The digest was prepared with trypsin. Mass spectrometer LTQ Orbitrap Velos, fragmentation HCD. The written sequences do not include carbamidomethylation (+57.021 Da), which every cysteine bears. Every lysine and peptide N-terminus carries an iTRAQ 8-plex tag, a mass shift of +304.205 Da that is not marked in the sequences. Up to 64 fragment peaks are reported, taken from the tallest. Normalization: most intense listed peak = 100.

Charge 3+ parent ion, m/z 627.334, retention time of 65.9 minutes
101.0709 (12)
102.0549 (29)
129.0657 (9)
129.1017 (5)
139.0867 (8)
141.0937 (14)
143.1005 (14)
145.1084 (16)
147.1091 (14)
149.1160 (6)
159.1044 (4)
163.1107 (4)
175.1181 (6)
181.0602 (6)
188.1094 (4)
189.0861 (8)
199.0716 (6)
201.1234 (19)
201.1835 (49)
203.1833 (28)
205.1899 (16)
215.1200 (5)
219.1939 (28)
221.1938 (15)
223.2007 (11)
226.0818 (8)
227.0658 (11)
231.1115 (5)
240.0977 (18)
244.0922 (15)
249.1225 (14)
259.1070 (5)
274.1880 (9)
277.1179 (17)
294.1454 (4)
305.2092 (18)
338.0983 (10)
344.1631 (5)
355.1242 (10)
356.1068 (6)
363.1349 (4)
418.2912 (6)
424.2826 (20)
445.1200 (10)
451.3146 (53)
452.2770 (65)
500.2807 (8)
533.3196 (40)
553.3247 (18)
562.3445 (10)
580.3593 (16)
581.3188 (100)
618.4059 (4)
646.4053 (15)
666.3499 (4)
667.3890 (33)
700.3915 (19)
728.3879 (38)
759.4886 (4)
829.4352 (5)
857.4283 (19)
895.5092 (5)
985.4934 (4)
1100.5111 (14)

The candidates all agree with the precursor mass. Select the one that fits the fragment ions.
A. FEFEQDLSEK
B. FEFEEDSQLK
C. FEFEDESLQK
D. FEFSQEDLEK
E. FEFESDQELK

A; FEFEQDLSEK. Matching b and y ions: 9 for A, 5 for B, 5 for C, 5 for D and 5 for E.

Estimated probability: 99%
Marked peaks: y1+ (451.31) | y2+ (580.36) | y3+ (667.39) | b1+ (452.28) | b2+ (581.32) | b3+ (728.39) | b4+ (857.43) | b5+ (985.49) | b6+ (1100.51) | y2-H2O+ (562.34) | a1+ (424.28) | a2+ (553.32) | a3+ (700.39) | a4+ (829.44) | internal LS (201.12) | internal QD (244.09) | internal EF-CO (249.12) | internal EF-H2O (259.11) | internal EF (277.12) | imm. Q (101.07) | imm. E (102.05) | whole tag (305.21)